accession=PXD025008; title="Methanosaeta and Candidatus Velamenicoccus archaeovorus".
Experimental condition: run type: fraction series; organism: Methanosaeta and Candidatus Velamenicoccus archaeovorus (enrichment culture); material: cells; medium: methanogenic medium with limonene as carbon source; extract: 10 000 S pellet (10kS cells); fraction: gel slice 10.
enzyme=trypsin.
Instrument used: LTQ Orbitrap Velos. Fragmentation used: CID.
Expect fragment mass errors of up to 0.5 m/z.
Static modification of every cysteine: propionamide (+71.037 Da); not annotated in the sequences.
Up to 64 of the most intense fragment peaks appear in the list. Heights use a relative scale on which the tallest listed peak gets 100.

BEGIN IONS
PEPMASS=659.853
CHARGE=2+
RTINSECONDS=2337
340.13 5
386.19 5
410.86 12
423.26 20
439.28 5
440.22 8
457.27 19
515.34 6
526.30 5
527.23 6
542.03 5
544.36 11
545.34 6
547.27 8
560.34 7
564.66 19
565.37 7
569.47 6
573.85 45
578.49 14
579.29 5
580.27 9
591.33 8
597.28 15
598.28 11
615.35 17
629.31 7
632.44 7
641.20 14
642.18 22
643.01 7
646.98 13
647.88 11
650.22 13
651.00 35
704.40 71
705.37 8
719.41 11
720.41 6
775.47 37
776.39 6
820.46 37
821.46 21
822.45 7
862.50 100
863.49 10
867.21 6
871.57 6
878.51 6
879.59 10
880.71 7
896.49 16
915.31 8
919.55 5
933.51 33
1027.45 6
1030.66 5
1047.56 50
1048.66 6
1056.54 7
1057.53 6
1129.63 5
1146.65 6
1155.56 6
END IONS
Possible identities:
1. TAVNASAPAIFEK 99%
Modifications: none; Molecular formula: C59H95N15O19; Calculated monoisotopic mass: 1317.6929 Da; Backbone bonds with an ion: 7 of 12; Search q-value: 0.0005; Neutral mass: 1317.691 Da; Order taken from the database: T1-A2, P8-I10, F11-K13
Annotated peaks: 386.19: b4 | 423.26: y3 | 439.28: b5-H2O | 440.22: b5-NH3 | 457.27: b5 | 526.30: b6-H2O | 527.23: b6-NH3 | 544.36: b6 | 573.85: y11(2+) | 597.28: b7-H2O | 615.35: b7 | 651.00: prec-H2O(2+) | 704.40: y6 | 705.37: y6 iso1 | 775.47: y7 | 776.39: y7 iso1 | 862.50: y8 | 863.49: y8 iso1 | 878.51: b10-H2O | 896.49: b10 | 933.51: y9 | 1047.56: y10 | 1048.66: y10 iso1 | 1129.63: y11-NH3 | 1146.65: y11 | 1155.56: b12-NH3